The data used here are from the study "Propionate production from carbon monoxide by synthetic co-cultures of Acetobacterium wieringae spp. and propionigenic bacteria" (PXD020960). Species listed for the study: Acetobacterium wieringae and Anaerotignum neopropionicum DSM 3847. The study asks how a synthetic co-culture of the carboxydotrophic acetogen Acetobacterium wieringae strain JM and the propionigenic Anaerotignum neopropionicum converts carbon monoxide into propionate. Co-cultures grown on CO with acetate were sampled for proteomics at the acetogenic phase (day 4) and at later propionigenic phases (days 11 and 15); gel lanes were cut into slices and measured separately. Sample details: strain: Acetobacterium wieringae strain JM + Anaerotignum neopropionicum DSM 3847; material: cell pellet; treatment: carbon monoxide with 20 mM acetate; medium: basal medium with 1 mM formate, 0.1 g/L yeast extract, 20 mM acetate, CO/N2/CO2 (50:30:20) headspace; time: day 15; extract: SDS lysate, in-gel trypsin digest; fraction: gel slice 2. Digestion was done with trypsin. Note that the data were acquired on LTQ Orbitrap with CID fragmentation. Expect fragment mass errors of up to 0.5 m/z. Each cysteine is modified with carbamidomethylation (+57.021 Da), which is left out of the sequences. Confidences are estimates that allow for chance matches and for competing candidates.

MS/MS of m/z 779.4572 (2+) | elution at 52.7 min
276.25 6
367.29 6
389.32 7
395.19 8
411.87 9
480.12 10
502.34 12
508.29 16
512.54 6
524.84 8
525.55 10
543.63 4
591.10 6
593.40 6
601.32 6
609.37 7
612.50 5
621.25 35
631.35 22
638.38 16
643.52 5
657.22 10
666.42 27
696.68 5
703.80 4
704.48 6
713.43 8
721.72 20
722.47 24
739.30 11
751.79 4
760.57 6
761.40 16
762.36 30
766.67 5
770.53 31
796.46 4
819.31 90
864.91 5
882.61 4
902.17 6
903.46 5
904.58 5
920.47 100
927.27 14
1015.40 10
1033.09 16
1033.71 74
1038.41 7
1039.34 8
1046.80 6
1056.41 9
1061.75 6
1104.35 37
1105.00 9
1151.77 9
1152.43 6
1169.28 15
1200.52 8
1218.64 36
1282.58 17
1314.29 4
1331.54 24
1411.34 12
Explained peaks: 276.25 y2 +EK; 389.32 y3 +L; 502.34 y4 +L; 631.35 y5 +E; 762.36 y6 +M; 819.31 y7 +G; 920.47 y8 +T; 1033.71 y9 +L; 1104.35 y10 +A; 1218.64 y11 +N; 1331.54 y12 +L; 666.42 y12^2; 638.38 b6; 739.30 b7 +T; 796.46 b8 +G; 927.27 b9 +M; 1056.41 b10 +E; 1169.28 b11 +L; 1282.58 b12 +L; 903.46 y8-17; 1015.40 y9-18; 1200.52 y11-18; 657.22 y12-18^2; 621.25 b6-17; 1038.41 b10-18; 1039.34 b10-17; 1152.43 b11-17; 508.29 b5-17 or y9-18^2; 770.53 prec-18^2
Best match: LLLNALTGMELLEK (0.90)
Chemical formula: C70H124N16O21S; Error: +9.7 ppm; From protein: Multifunctional cyclase-dehydratase-3-O-methyl transferase TcmN (tcmN_2, A0A136WCP6); Position in protein: 61-74; Taxon: Anaerotignum neopropionicum